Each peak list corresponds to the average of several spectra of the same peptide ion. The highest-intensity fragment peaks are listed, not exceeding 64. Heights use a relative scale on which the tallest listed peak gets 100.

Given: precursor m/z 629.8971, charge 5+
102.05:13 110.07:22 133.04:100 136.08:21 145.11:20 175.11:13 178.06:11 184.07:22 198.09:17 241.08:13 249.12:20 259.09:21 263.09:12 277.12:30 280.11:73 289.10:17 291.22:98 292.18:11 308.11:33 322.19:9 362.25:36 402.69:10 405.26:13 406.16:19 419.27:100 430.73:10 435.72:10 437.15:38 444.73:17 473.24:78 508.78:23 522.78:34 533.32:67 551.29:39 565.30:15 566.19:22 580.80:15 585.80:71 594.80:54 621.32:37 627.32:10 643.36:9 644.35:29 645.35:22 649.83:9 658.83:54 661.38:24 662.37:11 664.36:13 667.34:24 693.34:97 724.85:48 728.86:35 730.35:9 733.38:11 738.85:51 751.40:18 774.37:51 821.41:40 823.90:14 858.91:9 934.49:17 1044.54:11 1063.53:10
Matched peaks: 291.22: y1 +K[+144.1021] | 362.25: y2 +A | 419.27: y3 +G | 533.32: y4 +N | 661.38: y5 +Q | 821.41: y6 +C[+57.0215] | 934.49: y7 +L | 1063.53: y8 +E | 292.18: b1 +[+144.1021]-F | 405.26: b2 +L | 565.30: b3 +C[+57.0215] | 664.36: b4 +V | 751.40: b5 +S | 444.73: b6(2+) +H | 473.24: b7(2+) +G | 1044.54: b8 +V | 522.78: b8(2+) | 551.29: b9(2+) +G | 594.80: b10(2+) +S | 658.83: b12(2+) +AG | 738.85: b13(2+) +C[+57.0215] | 774.37: b14(2+) +A | 823.90: b15(2+) +V | 644.35: y5-17 | 402.69: y6-17(2+) | 733.38: b5-18 | 435.72: b6-18(2+) | 585.80: b10-18(2+) | 621.32: b11-18(2+) | 649.83: b12-18(2+) | 241.08: int(EE-18) | 249.12: int(FE-28) | 259.09: int(EE) | 277.12: int(FE) | 280.11: int(C[+57.0215]F-28) | 289.10: int(C[+57.0215]Q) | 308.11: int(C[+57.0215]F) | 406.16: int(FEE) | 437.15: int(C[+57.0215]FE) | 566.19: int(C[+57.0215]FEE) | 102.05: immonium E | 110.07: immonium H | 133.04: immonium C(cam) | 145.11: cleaved tag | 645.35: y5-17+i
Rank 1: [+144.1021]-FLC[+57.0215]VSHGVGSAGC[+57.0215]AVC[+57.0215]FEELC[+57.0215]QNGAK[+144.1021]
Confidence: 0.99
Molecular formula: C127[13C]6H209N37[15N]2O41S4
Monoisotopic mass: 3144.4493 Da
Intensity explained: 79%
Backbone bonds with an ion: 22 of 25
Species: Plasmodium falciparum
Stretches of unproven order: A11-G12, C16-E18

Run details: The sample originates from Plasmodium falciparum. Fragmentation by HCD.